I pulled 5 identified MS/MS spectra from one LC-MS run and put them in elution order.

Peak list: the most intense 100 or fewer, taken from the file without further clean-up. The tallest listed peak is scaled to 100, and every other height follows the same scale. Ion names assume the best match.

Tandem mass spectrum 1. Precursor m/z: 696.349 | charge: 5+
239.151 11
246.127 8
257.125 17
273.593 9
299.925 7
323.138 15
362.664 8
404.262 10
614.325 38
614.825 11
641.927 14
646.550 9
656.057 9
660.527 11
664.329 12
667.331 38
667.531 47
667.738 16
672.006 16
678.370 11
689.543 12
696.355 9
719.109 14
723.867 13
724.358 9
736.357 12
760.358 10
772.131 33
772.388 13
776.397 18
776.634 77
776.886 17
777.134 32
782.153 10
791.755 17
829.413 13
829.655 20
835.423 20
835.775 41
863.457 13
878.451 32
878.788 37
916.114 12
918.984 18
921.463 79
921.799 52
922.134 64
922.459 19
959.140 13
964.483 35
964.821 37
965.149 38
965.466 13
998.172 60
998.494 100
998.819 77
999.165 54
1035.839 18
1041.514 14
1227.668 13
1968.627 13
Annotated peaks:
404.262	y3
1227.668	y10
614.325	y10^2+
678.370	y11^2+
863.457	y14^2+
791.755	y19^3+
835.423	y20^3+
878.451	y21^3+
921.463	y22^3+
964.483	y23^3+
998.172	y24^3+
257.125	b3
916.114	b23^3+
918.984	y15-17^2+
614.825	y10^2+ 13C
878.788	y21^3+ 13C
921.799	y22^3+ 13C
922.134	y22^3+ 13C2
964.821	y23^3+ 13C
965.149	y23^3+ 13C2
Ranked matches:
- GAQTQTEEEMTRYVQELQKHQETAEKTKR (90%)
PTMs: none | Theoretical neutral mass: 3476.6954 Da

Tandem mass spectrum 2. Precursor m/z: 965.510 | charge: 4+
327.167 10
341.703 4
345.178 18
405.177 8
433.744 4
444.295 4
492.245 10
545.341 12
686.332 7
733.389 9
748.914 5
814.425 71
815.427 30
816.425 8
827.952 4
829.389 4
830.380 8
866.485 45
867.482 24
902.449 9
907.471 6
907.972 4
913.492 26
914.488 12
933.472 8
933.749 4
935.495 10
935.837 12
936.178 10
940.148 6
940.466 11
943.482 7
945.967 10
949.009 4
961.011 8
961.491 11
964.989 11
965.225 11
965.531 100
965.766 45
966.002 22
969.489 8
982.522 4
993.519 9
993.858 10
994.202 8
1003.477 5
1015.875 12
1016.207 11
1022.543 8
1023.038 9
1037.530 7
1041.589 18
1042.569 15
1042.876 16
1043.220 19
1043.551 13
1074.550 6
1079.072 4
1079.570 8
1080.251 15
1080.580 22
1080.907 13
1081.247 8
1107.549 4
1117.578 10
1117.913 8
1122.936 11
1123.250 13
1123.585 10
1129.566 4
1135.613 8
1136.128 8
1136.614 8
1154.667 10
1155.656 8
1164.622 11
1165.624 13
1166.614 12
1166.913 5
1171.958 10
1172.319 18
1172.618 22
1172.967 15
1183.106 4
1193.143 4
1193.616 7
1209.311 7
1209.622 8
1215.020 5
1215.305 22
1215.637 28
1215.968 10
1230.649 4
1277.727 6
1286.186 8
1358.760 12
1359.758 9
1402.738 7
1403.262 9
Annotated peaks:
814.425	y7
913.492	y8
1041.589	y9
1154.667	y10
1358.760	y12
949.009	y17^2+
1022.543	y18^2+
1079.072	y19^2+
1135.613	y20^2+
1193.143	y21^2+
1402.738	y25^2+
935.495	y25^3+
993.519	y27^3+
1042.569	y28^3+
1122.936	y30^3+
1171.958	y31^3+
345.178	b3
492.245	b4
733.389	b6
982.522	b26^3+
1080.251	b29^3+
327.167	b3-18
961.011	prec-17^4+
405.177	int EFQ
815.427	y7 13C
816.425	y7 13C2
914.488	y8 13C
935.837	y25^3+ 13C
936.178	y25^3+ 13C2
993.858	y27^3+ 13C
1023.038	y18^2+ 13C
1079.570	y19^2+ 13C
1080.580	b29^3+ 13C
1080.907	b29^3+ 13C2
1081.247	b29^3+ 13C3
1359.758	y12 13C
Ranked matches:
- SKEFQLFSSPHGKDLLFKDSAHGFLKVPPRMDAK isolated at M+1 (90%)
PTMs: none | Theoretical neutral mass: 3857.0087 Da

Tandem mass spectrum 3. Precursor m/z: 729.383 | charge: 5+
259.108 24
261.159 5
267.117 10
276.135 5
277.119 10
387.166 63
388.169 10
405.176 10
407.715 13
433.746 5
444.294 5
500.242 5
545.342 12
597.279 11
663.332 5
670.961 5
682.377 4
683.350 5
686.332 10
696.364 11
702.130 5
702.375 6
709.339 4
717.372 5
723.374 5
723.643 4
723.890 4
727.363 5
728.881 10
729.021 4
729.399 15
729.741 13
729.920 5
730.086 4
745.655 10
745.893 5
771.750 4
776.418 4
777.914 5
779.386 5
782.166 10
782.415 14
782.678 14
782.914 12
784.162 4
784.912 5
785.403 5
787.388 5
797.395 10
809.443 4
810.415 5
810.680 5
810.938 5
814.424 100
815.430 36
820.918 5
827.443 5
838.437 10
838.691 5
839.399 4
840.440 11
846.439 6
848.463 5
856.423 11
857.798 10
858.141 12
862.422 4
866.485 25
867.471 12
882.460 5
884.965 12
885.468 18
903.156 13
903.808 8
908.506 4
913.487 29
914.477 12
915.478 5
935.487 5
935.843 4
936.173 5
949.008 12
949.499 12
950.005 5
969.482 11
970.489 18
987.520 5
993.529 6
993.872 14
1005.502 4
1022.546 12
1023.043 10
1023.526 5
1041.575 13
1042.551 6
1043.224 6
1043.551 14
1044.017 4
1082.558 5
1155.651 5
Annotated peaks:
717.372	y6
814.424	y7
407.715	y7^2+
913.487	y8
1041.575	y9
827.443	y15^2+
884.965	y16^2+
949.008	y17^2+
1022.546	y18^2+
903.156	y24^3+
993.529	y27^3+
1042.551	y28^3+
277.119	b2
405.176	b3
839.399	b7
797.395	y7-17
259.108	b2-18
387.166	b3-18
261.159	int LF
276.135	int FQ
597.279	int PPRMD
388.169	b3-18 13C
815.430	y7 13C
885.468	y16^2+ 13C
993.872	y27^3+ 13C
1023.043	y18^2+ 13C
Ranked matches:
- EFQLFSSPHGKDLLFKDSAHGFLKVPPRMDAK (90%)
PTMs: none | Theoretical neutral mass: 3641.8817 Da

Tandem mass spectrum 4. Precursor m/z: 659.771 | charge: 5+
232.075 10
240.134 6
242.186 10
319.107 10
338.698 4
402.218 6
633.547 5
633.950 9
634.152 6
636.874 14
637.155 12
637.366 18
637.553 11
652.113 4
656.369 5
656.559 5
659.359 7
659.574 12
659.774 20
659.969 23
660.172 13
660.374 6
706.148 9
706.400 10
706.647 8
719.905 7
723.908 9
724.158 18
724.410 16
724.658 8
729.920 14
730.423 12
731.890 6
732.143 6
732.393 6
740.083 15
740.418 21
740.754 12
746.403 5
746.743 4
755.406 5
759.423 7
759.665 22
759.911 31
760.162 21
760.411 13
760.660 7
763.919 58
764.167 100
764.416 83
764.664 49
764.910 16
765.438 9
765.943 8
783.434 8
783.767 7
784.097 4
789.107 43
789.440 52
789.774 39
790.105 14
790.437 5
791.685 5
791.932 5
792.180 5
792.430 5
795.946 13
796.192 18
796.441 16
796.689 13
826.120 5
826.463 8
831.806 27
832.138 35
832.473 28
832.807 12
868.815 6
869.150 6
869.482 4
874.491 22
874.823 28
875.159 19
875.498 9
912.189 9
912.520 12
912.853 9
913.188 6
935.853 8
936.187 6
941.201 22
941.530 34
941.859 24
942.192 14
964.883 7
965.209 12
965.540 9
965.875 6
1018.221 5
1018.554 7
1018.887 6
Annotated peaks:
636.874	y11^2+
729.920	y12^2+
765.438	y13^2+
740.083	y19^3+
789.107	y20^3+
831.806	y21^3+
874.491	y22^3+
912.189	y23^3+
941.201	y24^3+
964.883	y25^3+
1018.221	y26^3+
242.186	b2
402.218	b3
659.574	prec^5+
319.107	int C(cam)AS
659.774	prec^5+ 13C
659.969	prec^5+ 13C2
660.172	prec^5+ 13C3
730.423	y12^2+ 13C
740.418	y19^3+ 13C
740.754	y19^3+ 13C2
765.943	y13^2+ 13C
789.440	y20^3+ 13C
789.774	y20^3+ 13C2
790.105	y20^3+ 13C3
832.138	y21^3+ 13C
832.473	y21^3+ 13C2
832.807	y21^3+ 13C3
874.823	y22^3+ 13C
875.159	y22^3+ 13C2
875.498	y22^3+ 13C3
912.520	y23^3+ 13C
912.853	y23^3+ 13C2
913.188	y23^3+ 13C3
941.530	y24^3+ 13C
941.859	y24^3+ 13C2
942.192	y24^3+ 13C3
965.209	y25^3+ 13C
965.540	y25^3+ 13C2
965.875	y25^3+ 13C3
1018.554	y26^3+ 13C
1018.887	y26^3+ 13C2
Ranked matches:
- LKC(cam)ASLQKFGERAFKAWAVARLSQRFPK isolated at M+1 (90%)
PTMs: carbamidomethylation on C3 | Theoretical neutral mass: 3292.8132 Da

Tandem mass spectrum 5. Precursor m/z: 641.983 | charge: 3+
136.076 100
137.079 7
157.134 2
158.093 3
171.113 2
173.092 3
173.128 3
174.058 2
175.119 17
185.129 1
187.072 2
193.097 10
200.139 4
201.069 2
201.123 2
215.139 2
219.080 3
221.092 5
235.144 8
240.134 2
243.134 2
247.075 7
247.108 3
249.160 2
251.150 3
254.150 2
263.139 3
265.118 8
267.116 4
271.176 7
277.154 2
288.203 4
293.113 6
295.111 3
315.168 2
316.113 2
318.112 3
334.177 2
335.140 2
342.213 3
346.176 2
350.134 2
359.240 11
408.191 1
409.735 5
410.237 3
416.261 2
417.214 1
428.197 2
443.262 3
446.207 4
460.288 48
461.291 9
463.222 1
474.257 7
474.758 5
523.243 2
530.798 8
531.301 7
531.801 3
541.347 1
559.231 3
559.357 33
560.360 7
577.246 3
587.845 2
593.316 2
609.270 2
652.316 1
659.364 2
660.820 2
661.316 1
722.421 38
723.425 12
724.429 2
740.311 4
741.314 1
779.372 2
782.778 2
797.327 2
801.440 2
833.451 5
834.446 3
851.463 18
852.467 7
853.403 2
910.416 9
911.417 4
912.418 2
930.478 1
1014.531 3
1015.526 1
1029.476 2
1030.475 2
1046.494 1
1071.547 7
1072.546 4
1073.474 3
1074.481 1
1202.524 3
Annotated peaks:
175.119	y1
288.203	y2
359.240	y3
460.288	y4
559.357	y5
722.421	y6
851.463	y7
1014.531	y8
1071.547	y9
247.075	b2
318.112	b3
446.207	b4
577.246	b5
740.311	b6
853.403	b7
910.416	b8
1073.474	b9
1202.524	b10
158.093	y1-17
271.176	y2-17
342.213	y3-17
443.262	y4-17
541.347	y5-18
833.451	y7-18
428.197	b4-18
559.231	b5-18
219.080	a2
157.134	int AI-28
171.113	int LG
173.092	int TA
173.128	int VT-28
185.129	int AI
187.072	int DA
193.097	int GY-28
200.139	int AK
201.123	int VT
221.092	int GY
235.144	int YV-28
249.160	int YL-28
263.139	int YV
265.118	int YE-28
267.116	int MY-28
277.154	int YL
293.113	int YE
295.111	int MY
315.168	int DAK
334.177	int YLG
350.134	int GYE
463.222	int LGYE
136.076	immonium Y
137.079	immonium Y 13C
461.291	y4 13C
560.360	y5 13C
723.425	y6 13C
724.429	y6 13C2
741.314	b6 13C
852.467	y7 13C
911.417	b8 13C
912.418	b8 13C2
1015.526	y8 13C
1072.546	y9 13C
1074.481	b9 13C
Ranked matches:
- MDAKMYLGYEYVTAIR (99%)
PTMs: none | Theoretical neutral mass: 1922.9270 Da

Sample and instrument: The sample originates from Homo sapiens. The sample: strain: primary adipose-derived stem cells; medium: StemPro E8 serum- and albumin-free medium; time: 24 h preconditioning; method: nanoUPLC C18 reversed phase, Q Exactive Plus, positive mode, label-free. Digestion enzyme: trypsin. Fragmented by HCD.